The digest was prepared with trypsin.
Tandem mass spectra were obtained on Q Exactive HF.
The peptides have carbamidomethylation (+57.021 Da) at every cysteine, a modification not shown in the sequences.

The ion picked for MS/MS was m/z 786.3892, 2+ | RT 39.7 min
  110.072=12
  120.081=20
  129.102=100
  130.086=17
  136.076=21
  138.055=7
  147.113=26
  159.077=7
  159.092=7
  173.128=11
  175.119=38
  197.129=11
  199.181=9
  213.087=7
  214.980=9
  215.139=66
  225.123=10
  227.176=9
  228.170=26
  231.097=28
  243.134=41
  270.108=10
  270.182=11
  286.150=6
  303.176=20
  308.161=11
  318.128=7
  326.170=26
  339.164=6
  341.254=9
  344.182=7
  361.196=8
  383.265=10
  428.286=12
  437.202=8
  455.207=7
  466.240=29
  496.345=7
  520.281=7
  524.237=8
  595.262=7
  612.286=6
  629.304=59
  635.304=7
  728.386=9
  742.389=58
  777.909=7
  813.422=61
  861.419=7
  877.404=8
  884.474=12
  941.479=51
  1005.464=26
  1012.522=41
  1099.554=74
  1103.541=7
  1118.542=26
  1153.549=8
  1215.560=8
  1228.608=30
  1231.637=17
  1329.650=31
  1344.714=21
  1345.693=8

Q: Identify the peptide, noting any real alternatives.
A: ELTESAQAIYYQR
How sure: very high, 99%

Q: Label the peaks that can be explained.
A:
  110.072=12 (n/a)
  120.081=20 (n/a)
  129.102=100 (n/a)
  130.086=17 (n/a)
  136.076=21 (immonium Y)
  138.055=7 (n/a)
  147.113=26 (n/a)
  159.077=7 (SA internal)
  159.092=7 (n/a)
  173.128=11 (n/a)
  175.119=38 (y1)
  197.129=11 (n/a)
  199.181=9 (n/a)
  213.087=7 (TE-H2O internal)
  214.980=9 (n/a)
  215.139=66 (a2)
  225.123=10 (b2-H2O)
  227.176=9 (n/a)
  228.170=26 (n/a)
  231.097=28 (TE internal)
  243.134=41 (b2)
  270.108=10 (n/a)
  270.182=11 (n/a)
  286.150=6 (y2-NH3)
  303.176=20 (y2)
  308.161=11 (n/a)
  318.128=7 (TES internal)
  326.170=26 (b3-H2O)
  339.164=6 (n/a)
  341.254=9 (n/a)
  344.182=7 (b3)
  361.196=8 (n/a)
  383.265=10 (n/a)
  428.286=12 (n/a)
  437.202=8 (n/a)
  455.207=7 (b4-H2O)
  466.240=29 (y3)
  496.345=7 (n/a)
  520.281=7 (n/a)
  524.237=8 (n/a)
  595.262=7 (n/a)
  612.286=6 (y4-NH3)
  629.304=59 (y4)
  635.304=7 (n/a)
  728.386=9 (n/a)
  742.389=58 (y5)
  777.909=7 (n/a)
  813.422=61 (y6)
  861.419=7 (n/a)
  877.404=8 (n/a)
  884.474=12 (n/a)
  941.479=51 (y7)
  1005.464=26 (n/a)
  1012.522=41 (y8)
  1099.554=74 (y9)
  1103.541=7 (n/a)
  1118.542=26 (n/a)
  1153.549=8 (n/a)
  1215.560=8 (n/a)
  1228.608=30 (y10)
  1231.637=17 (n/a)
  1329.650=31 (y11)
  1344.714=21 (n/a)
  1345.693=8 (n/a)
Likely interfering peptide: VKLLIQNQDEMLK (2+), giving y1 147.11, b2 228.17, b3 341.25, y4 520.28, y5 635.30, y7 877.40, y8 1005.46, y10 1231.64, y11 1344.71